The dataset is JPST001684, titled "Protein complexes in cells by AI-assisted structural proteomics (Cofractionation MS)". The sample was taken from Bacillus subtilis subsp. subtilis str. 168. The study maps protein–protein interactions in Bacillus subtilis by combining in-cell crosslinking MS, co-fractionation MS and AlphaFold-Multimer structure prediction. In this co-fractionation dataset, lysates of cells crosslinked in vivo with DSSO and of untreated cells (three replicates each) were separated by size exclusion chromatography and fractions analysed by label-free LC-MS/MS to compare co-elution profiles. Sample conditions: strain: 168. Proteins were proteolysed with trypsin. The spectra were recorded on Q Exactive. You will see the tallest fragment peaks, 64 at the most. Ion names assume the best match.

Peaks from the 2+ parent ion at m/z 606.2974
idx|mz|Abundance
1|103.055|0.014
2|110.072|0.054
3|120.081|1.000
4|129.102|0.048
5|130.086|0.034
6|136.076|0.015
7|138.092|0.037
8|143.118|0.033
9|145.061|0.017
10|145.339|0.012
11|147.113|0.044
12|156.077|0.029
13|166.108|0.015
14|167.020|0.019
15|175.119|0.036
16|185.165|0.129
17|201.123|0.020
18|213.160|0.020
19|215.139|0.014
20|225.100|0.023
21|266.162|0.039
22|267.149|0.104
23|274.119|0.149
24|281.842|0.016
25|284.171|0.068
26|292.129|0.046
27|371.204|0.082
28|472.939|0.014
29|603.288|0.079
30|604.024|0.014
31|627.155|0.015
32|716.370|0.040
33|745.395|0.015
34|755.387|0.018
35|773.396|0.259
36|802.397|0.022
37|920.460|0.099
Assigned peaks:
| m/z | ion |
|---|---|
| 110.072 | imm. H |
| 120.081 | imm. F |
| 129.102 | y(1)-18 |
| 130.086 | y(1)-17 |
| 145.061 | b(2) |
| 147.113 | y(1) |
| 215.139 | internal-LT |
| 225.100 | internal-SH |
| 266.162 | y(2)-18 |
| 267.149 | y(2)-17 |
| 274.119 | b(3)-18 |
| 284.171 | y(2) |
| 292.129 | b(3) |
| 371.204 | y(3) |
| 603.288 | y(5) |
| 716.370 | y(6) |
| 755.387 | y(7)-18 |
| 773.396 | y(7) |
| 920.460 | y(8) |
Top candidate: GSFFGLTMSHK
Chance of being right: 0.99
Alternatives: -
Mods: none | Elemental formula: C55H82N14O15S | Calculated mass: 1210.5805 Da | Share of listed intensity explained: 82% | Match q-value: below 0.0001 | Species: Bacillus subtilis